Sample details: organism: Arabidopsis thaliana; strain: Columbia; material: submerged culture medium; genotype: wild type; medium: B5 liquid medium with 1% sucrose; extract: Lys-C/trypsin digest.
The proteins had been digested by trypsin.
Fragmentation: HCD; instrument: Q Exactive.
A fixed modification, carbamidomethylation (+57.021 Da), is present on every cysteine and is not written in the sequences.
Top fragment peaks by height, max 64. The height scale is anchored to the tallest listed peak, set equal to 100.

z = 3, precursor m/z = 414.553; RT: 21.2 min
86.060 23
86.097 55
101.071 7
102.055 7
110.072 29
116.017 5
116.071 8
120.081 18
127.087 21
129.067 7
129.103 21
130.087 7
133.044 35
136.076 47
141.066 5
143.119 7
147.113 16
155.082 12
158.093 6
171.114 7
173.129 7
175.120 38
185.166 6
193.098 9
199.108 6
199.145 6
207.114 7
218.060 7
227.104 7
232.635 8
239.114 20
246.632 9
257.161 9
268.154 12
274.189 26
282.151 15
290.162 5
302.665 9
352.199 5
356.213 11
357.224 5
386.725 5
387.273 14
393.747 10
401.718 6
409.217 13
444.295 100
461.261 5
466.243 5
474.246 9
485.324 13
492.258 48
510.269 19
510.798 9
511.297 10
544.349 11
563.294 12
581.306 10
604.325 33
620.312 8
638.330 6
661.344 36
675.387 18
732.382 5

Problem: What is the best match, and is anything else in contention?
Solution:
1. HTIGTAGCGLVR, 0.99

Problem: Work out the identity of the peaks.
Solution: y1 +R (175.120), y2 +V (274.189), y3 +L (387.273), y4 +G (444.295), y5 +C (604.325), y5^2 (302.665), y6 +G (661.344), y7 +A (732.382), b2 +HT (239.114), b3 +I (352.199), b4 +G (409.217), b5 +T (510.269), b6 +A (581.306), b7 +G (638.330), y1-NH3 (158.093), y2-NH3 (257.161), b5-H2O (492.258), b5-H2O^2 (246.632), b6-H2O (563.294), b6-H2O^2 (282.151), b7-H2O (620.312), internal AG-CO (101.071), internal AG (129.067), internal IG-CO (143.119), internal IG (171.114), internal GC (218.060), immonium L/I (86.097), immonium H (110.072), immonium C(cam) (133.044)

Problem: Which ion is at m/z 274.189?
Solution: m/z 274.189 is assigned as y2, that is, the last 2 residues (VR), charge 1+.

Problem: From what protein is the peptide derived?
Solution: Peroxidase 69 (PER69, Q96511, Arabidopsis thaliana), residues 198 to 209.

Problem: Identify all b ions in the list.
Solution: b2, b3, b4, b5, b6 and b7.

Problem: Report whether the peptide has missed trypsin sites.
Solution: None were missed.